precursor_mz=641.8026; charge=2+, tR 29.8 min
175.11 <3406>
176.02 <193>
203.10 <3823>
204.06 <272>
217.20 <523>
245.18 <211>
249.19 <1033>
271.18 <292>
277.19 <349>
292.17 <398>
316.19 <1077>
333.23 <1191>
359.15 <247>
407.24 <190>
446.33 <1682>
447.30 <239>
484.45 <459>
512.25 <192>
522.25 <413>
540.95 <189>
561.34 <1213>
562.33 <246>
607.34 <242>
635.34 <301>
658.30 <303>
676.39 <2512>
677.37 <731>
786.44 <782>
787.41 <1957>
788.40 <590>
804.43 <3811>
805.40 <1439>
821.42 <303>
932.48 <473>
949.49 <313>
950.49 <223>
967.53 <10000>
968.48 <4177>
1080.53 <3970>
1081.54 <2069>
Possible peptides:
1. AMIYQDDLGEK (99%)
Intensity explained: 90%
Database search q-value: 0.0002
Measured neutral mass: 1281.591 Da
Assignments: 333.23 = y3; 446.33 = y4; 561.34 = y5; 676.39 = y6; 804.43 = y7; 967.53 = y8; 484.45 = y8^2; 1080.53 = y9; 203.10 = b2; 316.19 = b3; 607.34 = b5; 658.30 = y6-H2O; 786.44 = y7-H2O; 787.41 = y7-NH3; 949.49 = y8-H2O; 932.48 = b8-H2O; 175.11 = a2; 447.30 = y4 isotope; 562.33 = y5 isotope; 677.37 = y6 isotope; 788.40 = y7-NH3 isotope; 805.40 = y7 isotope; 968.48 = y8 isotope; 1081.54 = y9 isotope

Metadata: Sample details: organism: enrichment culture (Acetobacterium wieringae and Comamonas sp.); material: cells; medium: H2/bicarbonate minimal medium; treatment: no isoprene; time: 10 days. The protease used was trypsin. Spectra were recorded on Orbitrap Fusion Lumos using HCD fragmentation. Fragments were measured at unit resolution, so match them within 0.5 m/z.